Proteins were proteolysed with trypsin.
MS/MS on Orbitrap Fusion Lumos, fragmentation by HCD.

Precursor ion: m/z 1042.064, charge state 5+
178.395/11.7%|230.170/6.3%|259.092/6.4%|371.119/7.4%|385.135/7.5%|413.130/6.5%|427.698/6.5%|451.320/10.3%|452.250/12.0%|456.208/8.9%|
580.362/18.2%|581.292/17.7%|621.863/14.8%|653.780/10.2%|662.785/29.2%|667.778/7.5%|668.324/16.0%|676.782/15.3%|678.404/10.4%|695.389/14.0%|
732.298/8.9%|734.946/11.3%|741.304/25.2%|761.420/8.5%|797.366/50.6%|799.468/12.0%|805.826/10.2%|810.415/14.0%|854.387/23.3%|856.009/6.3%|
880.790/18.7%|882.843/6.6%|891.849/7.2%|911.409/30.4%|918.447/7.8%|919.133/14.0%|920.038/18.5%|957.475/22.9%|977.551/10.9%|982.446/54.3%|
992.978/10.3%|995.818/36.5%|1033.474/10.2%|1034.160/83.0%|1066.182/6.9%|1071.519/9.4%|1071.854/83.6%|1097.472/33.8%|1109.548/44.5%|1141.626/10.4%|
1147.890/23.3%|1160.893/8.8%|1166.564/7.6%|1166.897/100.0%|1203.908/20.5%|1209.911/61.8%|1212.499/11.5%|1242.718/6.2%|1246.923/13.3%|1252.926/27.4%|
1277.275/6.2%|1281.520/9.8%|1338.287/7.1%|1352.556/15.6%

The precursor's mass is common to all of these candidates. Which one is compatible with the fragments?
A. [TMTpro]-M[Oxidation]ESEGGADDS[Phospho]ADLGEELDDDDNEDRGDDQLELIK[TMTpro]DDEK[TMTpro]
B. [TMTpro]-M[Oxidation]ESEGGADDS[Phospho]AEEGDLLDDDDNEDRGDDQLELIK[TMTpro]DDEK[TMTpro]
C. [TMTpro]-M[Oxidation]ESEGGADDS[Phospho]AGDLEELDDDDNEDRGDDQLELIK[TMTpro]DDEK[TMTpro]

Choose B, [TMTpro]-M[Oxidation]ESEGGADDS[Phospho]AEEGDLLDDDDNEDRGDDQLELIK[TMTpro]DDEK[TMTpro]. Ion types: b and y; matched: 30 for A, 34 for B and 30 for C.

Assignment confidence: 0.99
What each peak is:
451.320: y1
580.362: y2
695.389: y3
810.415: y4
1242.718: y5
621.863: y5++
678.404: y6++
734.946: y7++
799.468: y8++
856.009: y9++
920.038: y10++
977.551: y11++
1141.626: y14++
761.420: y14+++
880.790: y17+++
919.133: y18+++
957.475: y19+++
995.818: y20+++
1034.160: y21+++
1071.854: y22+++
1109.548: y23+++
1147.890: y24+++
1166.897: y25+++
1209.911: y26+++
1252.926: y27+++
452.250: b1
581.292: b2
668.324: b3
797.366: b4
854.387: b5
911.409: b6
982.446: b7
1097.472: b8
1212.499: b9
918.447: b7-CH4SO
1033.474: b8-CH4SO
1281.520: b10-H3PO4
1352.556: b11-H3PO4
259.092: int EE